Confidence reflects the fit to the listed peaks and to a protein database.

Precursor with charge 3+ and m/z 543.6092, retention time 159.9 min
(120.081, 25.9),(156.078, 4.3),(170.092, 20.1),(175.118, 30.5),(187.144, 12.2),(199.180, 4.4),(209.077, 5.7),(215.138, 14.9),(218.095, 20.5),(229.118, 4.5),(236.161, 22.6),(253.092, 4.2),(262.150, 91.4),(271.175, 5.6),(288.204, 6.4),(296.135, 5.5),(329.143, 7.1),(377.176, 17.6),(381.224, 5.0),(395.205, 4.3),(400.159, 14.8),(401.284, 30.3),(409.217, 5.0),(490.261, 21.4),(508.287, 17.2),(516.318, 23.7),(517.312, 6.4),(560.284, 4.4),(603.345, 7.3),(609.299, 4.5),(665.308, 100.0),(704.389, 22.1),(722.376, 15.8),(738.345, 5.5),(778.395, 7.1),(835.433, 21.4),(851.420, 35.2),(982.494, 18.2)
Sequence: LSAHVVDEIC(mmts)DILR (confidence 99%)
Elemental formula: C69H117N19O22S2; Explained intensity: 44%; Bond coverage: 9 of 13; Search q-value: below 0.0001; Organism: Saccharomyces cerevisiae; Measured neutral mass: 1627.806 Da; Residues the ladder does not order: L1-H4, V6-D7
Labelled peaks: 175.12 y1, 288.20 y2, 401.28 y3, 516.32 y4, 665.31 y5, 778.40 y6, 409.22 b4, 508.29 b5, 722.38 b7, 851.42 b8, 271.18 y2-NH3, 381.22 a4, 229.12 internal DI, 296.14 internal SAH, 395.21 internal SAHV
Another precursor seems to contribute: NMFDHFMTLLDSR, 3+, precursor 542.92. Ions: 262.15 y2, 377.18 y3, 490.26 y4, 603.35 y5, 704.39 y6, 835.43 y7, 982.49 y8

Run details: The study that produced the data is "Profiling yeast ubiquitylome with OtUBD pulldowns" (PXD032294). The sample derives from Saccharomyces cerevisiae. The sample: material: whole cell lysate, affinity pulldown eluate; medium: YPD; time: mid-exponential phase. Digestion: trypsin. Measurements were performed with Q Exactive as the instrument.